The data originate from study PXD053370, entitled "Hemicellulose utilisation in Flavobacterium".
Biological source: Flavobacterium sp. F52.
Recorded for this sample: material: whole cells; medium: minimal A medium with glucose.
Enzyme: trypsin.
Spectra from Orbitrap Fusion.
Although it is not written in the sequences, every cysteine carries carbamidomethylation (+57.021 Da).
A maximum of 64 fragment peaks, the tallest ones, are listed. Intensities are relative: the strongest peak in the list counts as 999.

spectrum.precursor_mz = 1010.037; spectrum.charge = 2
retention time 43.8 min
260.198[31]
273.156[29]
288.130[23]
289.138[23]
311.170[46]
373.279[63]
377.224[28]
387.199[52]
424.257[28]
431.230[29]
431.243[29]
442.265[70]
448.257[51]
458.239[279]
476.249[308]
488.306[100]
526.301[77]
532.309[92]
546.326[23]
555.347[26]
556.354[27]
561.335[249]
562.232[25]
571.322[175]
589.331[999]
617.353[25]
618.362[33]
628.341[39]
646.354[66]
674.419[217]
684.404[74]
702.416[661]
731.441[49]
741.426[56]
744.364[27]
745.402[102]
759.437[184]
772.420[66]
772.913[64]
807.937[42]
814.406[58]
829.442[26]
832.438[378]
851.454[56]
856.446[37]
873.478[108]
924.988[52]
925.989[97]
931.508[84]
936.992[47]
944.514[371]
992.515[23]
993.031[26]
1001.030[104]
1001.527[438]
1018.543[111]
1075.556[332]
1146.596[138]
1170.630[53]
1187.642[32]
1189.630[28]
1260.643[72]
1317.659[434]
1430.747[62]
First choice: GIFSAILGNAGSVSQEDLIK [0.99]
Modifications: none | Molecular formula: C89H147N23O30 | Theoretical neutral mass: 2018.0684 Da | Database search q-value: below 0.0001 | Measured neutral mass: 2018.059 Da
What each peak is:
y2+: 260.198
y3+: 373.279
b4-H2O+: 387.199
a5+: 448.257
b5-H2O+: 458.239
b5+: 476.249
y4+: 488.306
a6+: 561.335
b6-H2O+: 571.322
b6+: 589.331
y5+: 617.353
a7+: 674.419
b7-H2O+: 684.404
b7+: 702.416
a8+: 731.441
b8-H2O+: 741.426
y6+: 745.402
b8+: 759.437
y15++: 772.420
y16++: 807.937
y7+: 832.438
y17++: 851.454
b9-NH3+: 856.446
b9+: 873.478
y18++: 924.988
y8+: 931.508
b10+: 944.514
precursor-H2O++: 1001.030
b11+: 1001.527
y9+: 1018.543
y10+: 1075.556
y11+: 1146.596
b13-NH3+: 1170.630
b13+: 1187.642
y12+: 1260.643
y13+: 1317.659
y14+: 1430.747